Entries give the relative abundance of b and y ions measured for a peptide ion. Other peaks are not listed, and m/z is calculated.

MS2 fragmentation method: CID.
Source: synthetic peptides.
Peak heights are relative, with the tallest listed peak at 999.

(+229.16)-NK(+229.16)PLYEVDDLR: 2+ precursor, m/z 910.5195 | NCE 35
288.203	370	y2
344.213	20	b1
403.230	130	y3
455.219	10	y7 2+
518.257	20	y4
602.361	50	b6 2+
617.325	70	y5
651.895	10	b7 2+
701.471	180	b2
709.408	50	b8 2+
738.917	120	y10 2+
746.368	10	y6
766.922	220	b9 2+
823.464	160	b10 2+
1022.515	10	y8
1074.671	40	b5
1119.568	190	y9
1203.714	130	b6
1302.782	40	b7
1417.809	290	b8
1476.826	130	y10
1532.836	999	b9
1645.920	100	b10

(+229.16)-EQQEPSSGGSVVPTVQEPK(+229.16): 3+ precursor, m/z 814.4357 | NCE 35
359.213	30	b1
365.718	10	y4 2+
376.276	170	y1
415.253	10	y5 2+
473.328	999	y2
487.271	40	b2
514.303	519	y7 2+
563.837	210	y8 2+
602.371	170	y3
613.371	110	y9 2+
615.330	60	b3
656.887	50	y10 2+
685.398	50	y11 2+
713.909	60	y12 2+
730.430	390	y4
744.373	470	b4
757.425	70	y13 2+
800.941	80	y14 2+
829.498	60	y5
841.425	20	b5
849.467	50	y15 2+
913.989	40	y16 2+
928.457	110	b6
930.546	60	y6
978.018	30	y17 2+
1015.489	40	b7
1027.599	949	y7
1042.047	20	y18 2+
1072.511	20	b8
1126.667	120	y8
1129.532	30	b9
1216.564	30	b10
1225.735	20	y9
1315.633	110	b11
1414.701	350	b12
1511.754	40	b13
1711.870	10	b15

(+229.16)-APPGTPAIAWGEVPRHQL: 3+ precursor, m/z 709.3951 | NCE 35
260.160	10	y2
301.207	130	b1
325.690	40	y5 2+
397.219	40	y3
398.260	40	b2
439.746	20	y7 2+
468.257	210	y8 2+
495.313	20	b3
552.334	90	b4
553.320	70	y4
561.296	270	y9 2+
596.815	320	y10 2+
650.373	999	y5
653.382	589	b5
688.875	140	y12 2+
737.402	140	y13 2+
749.442	220	y6
750.435	80	b6
816.436	10	y15 2+
821.472	380	b7
864.963	30	y16 2+
865.483	190	b15 2+
878.484	200	y7
913.489	420	y17 2+
934.012	240	b16 2+
934.556	470	b8
935.506	899	y8
998.042	20	b17 2+
1005.593	559	b9
1121.585	370	y9
1191.672	40	b10
1192.622	190	y10
1248.694	10	b11
1305.706	20	y11
1377.736	40	b12

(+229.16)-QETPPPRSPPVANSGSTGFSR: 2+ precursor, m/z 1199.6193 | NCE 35
358.229	77	b1
466.241	51	y4
487.271	333	b2
567.289	26	y5
588.319	435	b3
638.818	26	y13 2+
654.321	51	y6
685.372	51	b4
711.342	77	y7
798.374	77	y8
800.936	26	b13 2+
808.911	26	y16 2+
844.452	77	b14 2+
857.437	77	y17 2+
905.963	999	y18 2+
912.417	77	y9
916.479	51	b16 2+
956.487	871	y19 2+
967.003	51	b17 2+
983.454	102	y10
995.513	102	b18 2+
1021.008	77	y20 2+
1035.578	230	b7
1069.047	128	b19 2+
1082.522	51	y11
1112.563	384	b20 2+
1122.610	461	b8
1276.628	717	y13
1363.660	359	y14
1415.784	51	b11
1486.822	51	b12
1600.865	77	b13
1687.896	51	b14
1744.918	26	b15
1810.919	77	y18

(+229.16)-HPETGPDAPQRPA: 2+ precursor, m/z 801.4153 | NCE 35
367.229	280	b1
464.282	20	b2
568.320	80	y5
569.778	20	y11 2+
593.324	80	b3
618.304	10	y12 2+
630.315	20	b10 2+
639.357	999	y6
694.372	80	b4
708.365	240	b11 2+
751.394	50	b5
754.384	20	y7
756.891	160	b12 2+
851.437	20	y8
908.458	40	y9
963.473	829	b7
1009.506	90	y10
1034.510	80	b8
1138.549	20	y11
1235.601	699	y12

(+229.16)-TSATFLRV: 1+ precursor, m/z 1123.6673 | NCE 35
387.271	10	y3
418.250	70	b2
489.287	90	b3
534.340	40	y4
590.335	170	b4
635.388	20	y5
706.425	100	y6
737.403	340	b5
793.457	90	y7
850.487	460	b6
1006.588	999	b7

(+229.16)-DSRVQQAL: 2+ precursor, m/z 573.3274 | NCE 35
203.139	30	y2
331.198	10	y3
344.203	70	b4 2+
345.197	519	b1
408.232	170	b5 2+
432.229	40	b2
459.256	150	y4
472.262	549	b6 2+
507.780	649	b7 2+
558.325	80	y5
588.330	60	b3
687.399	70	b4
714.426	40	y6
801.458	999	y7
815.457	80	b5
943.516	40	b6
1014.553	20	b7